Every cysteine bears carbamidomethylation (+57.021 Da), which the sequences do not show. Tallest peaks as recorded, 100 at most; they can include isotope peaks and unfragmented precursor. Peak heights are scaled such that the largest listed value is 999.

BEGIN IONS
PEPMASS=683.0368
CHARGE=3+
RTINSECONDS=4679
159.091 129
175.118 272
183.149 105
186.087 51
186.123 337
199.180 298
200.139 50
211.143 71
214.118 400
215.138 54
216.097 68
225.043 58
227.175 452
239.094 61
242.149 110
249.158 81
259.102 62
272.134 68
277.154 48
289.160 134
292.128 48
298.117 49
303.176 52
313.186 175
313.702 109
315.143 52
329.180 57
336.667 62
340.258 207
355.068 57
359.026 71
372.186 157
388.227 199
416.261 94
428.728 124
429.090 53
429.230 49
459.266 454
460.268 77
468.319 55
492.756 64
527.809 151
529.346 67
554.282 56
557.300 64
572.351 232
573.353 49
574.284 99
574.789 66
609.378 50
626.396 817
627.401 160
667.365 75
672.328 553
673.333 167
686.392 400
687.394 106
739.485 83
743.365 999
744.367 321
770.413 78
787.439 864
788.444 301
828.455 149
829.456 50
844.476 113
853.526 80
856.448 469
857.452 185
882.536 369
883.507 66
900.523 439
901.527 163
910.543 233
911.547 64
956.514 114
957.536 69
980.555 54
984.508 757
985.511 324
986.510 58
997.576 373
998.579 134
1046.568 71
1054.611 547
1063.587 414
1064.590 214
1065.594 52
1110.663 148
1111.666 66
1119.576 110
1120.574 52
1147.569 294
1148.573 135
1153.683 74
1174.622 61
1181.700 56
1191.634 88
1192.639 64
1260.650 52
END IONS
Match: RGETLDALQYLTNLAVNR [very strong, 99%]
Mods: none
Monoisotopic mass: 2046.0858 Da
Precursor error: +1.4 ppm
Intensity explained: 66%
Bond coverage: 13 of 17
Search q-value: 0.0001
Order not shown by the fragments: R1-L5
Peak assignments: 175.118 y1, 186.123 internal VN-CO, 214.118 internal VN, 215.138 internal TL, 216.097 internal TN, 242.149 internal LQ, 249.158 internal YL-CO, 272.134 y2-NH3, 277.154 internal YL, 289.160 y2, 292.128 internal QY, 313.186 internal ALQ, 329.180 internal LTN, 336.667 b6^2, 372.186 b7^2, 388.227 y3, 428.728 b8^2, 429.230 b8^2+i, 459.266 y4, 460.268 y4+i, 492.756 b9^2, 557.300 b5, 572.351 y5, 573.353 y5+i, 574.284 b10^2, 574.789 b10^2+i, 672.328 b6, 673.333 b6+i, 686.392 y6, 687.394 y6+i, 743.365 b7, 744.367 b7+i, 770.413 y7-NH3, 787.439 y7, 788.444 y7+i, 828.455 a8, 829.456 a8+i, 856.448 b8, 857.452 b8+i, 900.523 y8, 901.527 y8+i, 956.514 a9, 984.508 b9, 985.511 b9+i, 986.510 b9+2i, 1046.568 y9-NH3, 1063.587 y9, 1064.590 y9+i, 1065.594 y9+2i, 1119.576 a10, 1120.574 a10+i, 1147.569 b10, 1148.573 b10+i, 1174.622 y10-NH3, 1191.634 y10, 1192.639 y10+i, 1260.650 b11
Probable second peptide in the scan: ILLIGAGQTALSGNLPLLQR [z=3] - 227.175 b2, 303.176 y2, 340.258 b3, 416.261 y3, 529.346 y4, 626.396 y5, 853.526 y7, 910.543 y8, 997.576 y9, 1110.663 y10, 1181.700 y11

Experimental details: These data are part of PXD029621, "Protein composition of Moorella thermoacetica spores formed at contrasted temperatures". Taxonomy: Moorella thermoacetica ATCC 39073. Spores lysed by bead beating, proteins given a short SDS-PAGE migration and in-gel trypsin digestion; nanoLC C18 75-min gradient on a Q Exactive Plus, data-dependent HCD, label-free spectral counting. The sample: strain: ATCC 39073; material: spores; treatment: sporulation at 55 °C; medium: meat liver agar; extract: total spore protein extract. Proteolysis: trypsin. Fragmentation was carried out by HCD, with Exactive Plus as the instrument.